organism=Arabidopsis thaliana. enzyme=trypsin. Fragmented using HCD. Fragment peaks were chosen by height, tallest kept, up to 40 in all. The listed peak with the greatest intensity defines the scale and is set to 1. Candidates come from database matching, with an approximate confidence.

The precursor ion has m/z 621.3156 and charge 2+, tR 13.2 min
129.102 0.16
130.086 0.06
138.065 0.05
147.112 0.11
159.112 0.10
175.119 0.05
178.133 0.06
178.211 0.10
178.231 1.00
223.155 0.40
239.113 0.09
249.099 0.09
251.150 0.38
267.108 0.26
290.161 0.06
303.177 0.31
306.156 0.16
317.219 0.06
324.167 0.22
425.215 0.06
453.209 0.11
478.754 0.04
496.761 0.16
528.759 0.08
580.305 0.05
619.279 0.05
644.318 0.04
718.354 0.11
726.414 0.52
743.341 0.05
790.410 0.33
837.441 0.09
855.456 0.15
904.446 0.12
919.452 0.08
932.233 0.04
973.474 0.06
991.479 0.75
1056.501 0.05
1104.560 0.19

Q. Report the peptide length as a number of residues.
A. 11 amino acid residues.

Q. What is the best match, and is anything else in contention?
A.
#1 HLSSVVSNDQR (prob. 0.99)

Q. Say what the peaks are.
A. y1 175.119, a2 223.155, b2 251.150, y2 303.177, b4 425.215, y5 619.279, y6 718.354, y8 904.446, y9-H2O 973.474, y9 991.479, y10 1104.560

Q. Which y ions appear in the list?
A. y1, y2, y5, y6, y8, y9 and y10.

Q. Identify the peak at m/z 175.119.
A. mz=175.119; ion=y1; description=the last residue (R), charge 1+

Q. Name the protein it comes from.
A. DNA polymerase II subunit B3-1 (DPB3-1, Q9LN09), residues 167 to 177.